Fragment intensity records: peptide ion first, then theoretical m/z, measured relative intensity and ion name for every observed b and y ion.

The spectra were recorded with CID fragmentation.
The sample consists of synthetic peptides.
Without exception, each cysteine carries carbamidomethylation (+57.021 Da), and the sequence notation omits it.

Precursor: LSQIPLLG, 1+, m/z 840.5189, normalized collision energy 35
765.487, 100 "b7"
652.403, 22 "b6"
640.403, 3 "y6"
539.319, 2 "b5"
512.344, 4 "y5"
442.266, 9 "b4"
399.260, 62 "y4"
329.182, 4 "b3"

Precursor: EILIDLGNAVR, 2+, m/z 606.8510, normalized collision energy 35
1038.583, 10 "b10"
970.568, 28 "y9"
939.515, 7 "b9"
868.477, 3 "b8"
857.484, 36 "y8"
754.435, 8 "b7"
744.400, 100 "y7"
697.413, 18 "b6"
629.373, 23 "y6"
584.329, 50 "b5"
542.330, 8 "y10++"
516.289, 76 "y5"
485.788, 23 "y9++"
469.302, 18 "b4"
459.267, 27 "y4"
429.246, 5 "y8++"
372.704, 2 "y7++"
356.218, 20 "b3"
345.224, 9 "y3"
274.187, 7 "y2"
243.134, 10 "b2"
175.119, 3 "y1"

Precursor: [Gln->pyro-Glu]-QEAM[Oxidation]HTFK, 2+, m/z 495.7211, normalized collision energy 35
844.329, 33 "b7"
750.360, 12 "y6"
697.261, 40 "b6"
679.323, 23 "y5"
596.213, 34 "b5"
532.288, 100 "y4"
459.154, 34 "b4"
440.205, 12 "y7++"
422.668, 4 "b7++"
395.229, 78 "y3"
375.684, 65 "y6++"
349.134, 3 "b6++"
340.165, 16 "y5++"
312.119, 29 "b3"
298.610, 3 "b5++"
294.181, 47 "y2"
266.648, 4 "y4++"
241.082, 15 "b2"
147.113, 10 "y1"

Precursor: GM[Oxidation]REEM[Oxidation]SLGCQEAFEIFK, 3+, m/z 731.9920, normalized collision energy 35
1228.567, 60 "y10"
1183.454, 9 "b10"
1171.545, 17 "y9"
1024.432, 60 "b17++"
1023.423, 23 "b9"
1011.515, 30 "y8"
995.456, 11 "y16++"
966.402, 53 "b8"
950.897, 53 "b16++"
917.405, 9 "y15++"
894.355, 47 "b15++"
883.456, 49 "y7"
853.318, 19 "b7"
852.884, 4 "y14++"
829.834, 43 "b14++"
788.363, 21 "y13++"
766.286, 21 "b6"
756.300, 26 "b13++"
754.413, 49 "y6"
720.781, 64 "b12++"
714.845, 100 "y12++"
683.376, 49 "y5"
671.329, 30 "y11++"
656.260, 55 "b11++"
619.250, 26 "b5"
614.787, 36 "y10++"
592.231, 26 "b10++"
586.276, 30 "y9++"
536.308, 36 "y4"
512.215, 19 "b9++"
506.261, 13 "y8++"
490.208, 11 "b4"
483.705, 40 "b8++"
442.232, 13 "y7++"
427.163, 4 "b7++"
407.265, 19 "y3"
383.647, 9 "b6++"
377.710, 4 "y6++"
361.165, 4 "b3"
342.192, 4 "y5++"
310.129, 4 "b5++"
294.181, 17 "y2"

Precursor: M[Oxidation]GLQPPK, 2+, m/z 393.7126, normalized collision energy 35
640.312, 6 "b6"
639.382, 11 "y6"
582.361, 10 "y5"
543.260, 4 "b5"
469.277, 23 "y4"
446.207, 49 "b4"
341.218, 100 "y3"
318.148, 30 "b3"
291.684, 1 "y5++"
244.166, 7 "y2"
205.064, 12 "b2"
147.113, 3 "y1"

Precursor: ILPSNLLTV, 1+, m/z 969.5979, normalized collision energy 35
856.514, 1 "y8"
852.519, 20 "b8"
751.471, 35 "b7"
743.430, 100 "y7"
638.387, 25 "b6"
525.303, 23 "b5"

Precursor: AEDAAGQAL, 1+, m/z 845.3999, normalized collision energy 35
714.305, 100 "b8"
645.320, 8 "y7"
643.268, 65 "b7"
530.293, 3 "y6"
515.210, 5 "b6"
459.256, 6 "y5"
458.188, 14 "b5"
388.219, 3 "y4"
387.151, 2 "b4"
331.198, 2 "y3"
316.114, 2 "b3"

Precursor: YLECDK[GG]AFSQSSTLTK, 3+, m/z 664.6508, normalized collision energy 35
1228.530, 2 "b9"
1141.498, 10 "b8"
1069.552, 5 "y10"
998.515, 18 "y9"
994.430, 19 "b7"
923.393, 17 "b6"
914.941, 15 "y15++"
858.399, 100 "y14++"
851.447, 63 "y8"
816.354, 6 "b13++"
793.878, 44 "y13++"
765.830, 13 "b12++"
764.415, 30 "y7"
722.314, 8 "b11++"
713.862, 12 "y12++"
681.255, 10 "b5"
678.798, 2 "b10++"
656.349, 11 "y11++"
636.356, 58 "y6"
614.769, 17 "b9++"
571.253, 20 "b8++"
566.228, 6 "b4"
549.324, 32 "y5"
535.280, 6 "y10++"
499.761, 19 "y9++"
497.719, 7 "b7++"
462.292, 8 "y4"
426.227, 9 "y8++"
406.197, 8 "b3"
382.711, 4 "y7++"
361.245, 4 "y3"
277.155, 24 "b2"
248.160, 4 "y2"